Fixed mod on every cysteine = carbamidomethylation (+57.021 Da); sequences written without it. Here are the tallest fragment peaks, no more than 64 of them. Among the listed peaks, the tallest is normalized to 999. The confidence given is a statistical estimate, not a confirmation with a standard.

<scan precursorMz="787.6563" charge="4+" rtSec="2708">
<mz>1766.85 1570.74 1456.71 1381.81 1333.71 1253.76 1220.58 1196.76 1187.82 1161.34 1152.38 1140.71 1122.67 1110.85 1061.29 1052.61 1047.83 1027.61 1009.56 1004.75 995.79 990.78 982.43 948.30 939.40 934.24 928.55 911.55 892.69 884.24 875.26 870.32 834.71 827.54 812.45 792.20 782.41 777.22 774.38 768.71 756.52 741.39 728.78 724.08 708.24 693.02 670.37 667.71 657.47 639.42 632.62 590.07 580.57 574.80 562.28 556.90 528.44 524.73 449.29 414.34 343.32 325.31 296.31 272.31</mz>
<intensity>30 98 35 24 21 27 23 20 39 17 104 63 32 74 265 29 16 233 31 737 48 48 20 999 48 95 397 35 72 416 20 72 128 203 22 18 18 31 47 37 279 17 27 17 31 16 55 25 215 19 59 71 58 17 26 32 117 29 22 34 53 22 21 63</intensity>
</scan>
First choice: DAFDIIHERTEENPVQILVTAVENAAPR 0.99
Modifications: none; Monoisotopic mass: 3146.5996 Da; Order not shown by the fragments: D1-D4, I6-H7, E8-E12, P27-R28
Annotated peaks: 272.31 (y2), 325.31 (y3-H2O), 343.32 (y3), 414.34 (y4), 449.29 (b4), 528.44 (y5), 562.28 (b5), 657.47 (y6), 756.52 (y7), 812.45 (b7), 827.54 (y8), 834.71 (b14++), 884.24 (b15++), 928.55 (y9), 948.30 (b16++), 1004.75 (b17++), 1009.56 (y10-H2O), 1027.61 (y10), 1061.29 (b18++), 1110.85 (b19++), 1122.67 (y11-H2O), 1140.71 (y11), 1152.38 (b20-H2O++), 1187.82 (b21-H2O++), 1196.76 (b21++), 1253.76 (y12), 1381.81 (y13), 1456.71 (b12), 1570.74 (b13), 1766.85 (b15)

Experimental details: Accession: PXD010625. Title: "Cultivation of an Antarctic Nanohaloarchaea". Sample conditions: run type: fraction series; organism: Candidatus Nanohaloarchaeum antarcticus with Halorubrum lacusprofundi (enrichment co-culture); material: cells (whole cell protein extract); extract: SDS-PAGE gel slice, in-gel trypsin digest; fraction: gel slice below 52 kDa. Digestion of the proteins employed trypsin. Source instrument: Orbitrap Fusion Lumos. Low-resolution MS/MS; allow 0.5 m/z on fragment masses.